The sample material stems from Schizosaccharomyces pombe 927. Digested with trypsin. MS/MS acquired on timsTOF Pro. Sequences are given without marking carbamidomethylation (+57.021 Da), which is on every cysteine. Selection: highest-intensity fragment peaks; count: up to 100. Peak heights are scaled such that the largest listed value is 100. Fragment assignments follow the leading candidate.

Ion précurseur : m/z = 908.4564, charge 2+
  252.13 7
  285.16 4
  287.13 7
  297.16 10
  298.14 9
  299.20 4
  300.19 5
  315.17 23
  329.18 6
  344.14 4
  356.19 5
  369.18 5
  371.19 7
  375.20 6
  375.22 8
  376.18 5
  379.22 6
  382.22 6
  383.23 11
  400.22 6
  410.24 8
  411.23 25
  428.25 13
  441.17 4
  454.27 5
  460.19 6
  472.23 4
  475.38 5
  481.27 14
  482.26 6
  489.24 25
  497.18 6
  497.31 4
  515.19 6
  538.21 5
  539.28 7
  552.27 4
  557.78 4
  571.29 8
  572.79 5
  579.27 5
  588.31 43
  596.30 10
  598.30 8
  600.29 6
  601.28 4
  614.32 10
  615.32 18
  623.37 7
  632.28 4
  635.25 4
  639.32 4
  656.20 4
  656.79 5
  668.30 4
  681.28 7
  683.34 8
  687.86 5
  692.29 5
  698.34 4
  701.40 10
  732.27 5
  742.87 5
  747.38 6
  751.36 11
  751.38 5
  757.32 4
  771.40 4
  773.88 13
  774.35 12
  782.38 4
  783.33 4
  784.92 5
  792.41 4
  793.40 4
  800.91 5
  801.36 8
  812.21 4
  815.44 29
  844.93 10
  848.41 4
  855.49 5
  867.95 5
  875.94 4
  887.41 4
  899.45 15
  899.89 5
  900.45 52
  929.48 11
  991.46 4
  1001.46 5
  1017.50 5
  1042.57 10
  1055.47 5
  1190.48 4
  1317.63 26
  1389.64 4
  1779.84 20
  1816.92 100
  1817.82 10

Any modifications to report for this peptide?
None to report.

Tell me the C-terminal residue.
That is arginine (R).

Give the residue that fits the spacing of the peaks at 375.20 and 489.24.
gap=114.04; residue=asparagine (N); residue mass=114.04

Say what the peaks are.
- y3, 375.20
- y4, 489.24
- y5, 588.31
- y6, 701.40
- y7, 815.44
- y8, 929.48
- y9, 1042.57
- y11, 1317.63
- y13++, 751.38
- y14++, 800.91
- b3, 315.17
- b4, 428.25
- b6, 614.32
- b7, 774.35
- b9, 1001.46
- y2-NH3, 287.13
- y5-NH3, 571.29
- y13-NH3++, 742.87
- y14-NH3++, 792.41
- b3-H2O, 297.16
- b3-NH3, 298.14
- b4-H2O, 410.24
- b5-H2O, 481.27
- b5-NH3, 482.26
- b6-H2O, 596.30
- b7-NH3, 757.32
- parent-H2O++, 899.45
- internal VNA, 285.16
- internal LADC, 460.19

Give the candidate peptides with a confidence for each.
QSVLADCLNNIVNAER (confidence 0.99)

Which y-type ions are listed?
y3, y4, y5, y6, y7, y8, y9, y11, y13 and y14.

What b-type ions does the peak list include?
b3, b4, b6, b7 and b9.

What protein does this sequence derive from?
Small ribosomal subunit protein uS8A (rps2201, P0CT58), residues 4 to 19.

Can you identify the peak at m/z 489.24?
mz=489.24; ion=y4; description=the last 4 residues (NAER), charge 1+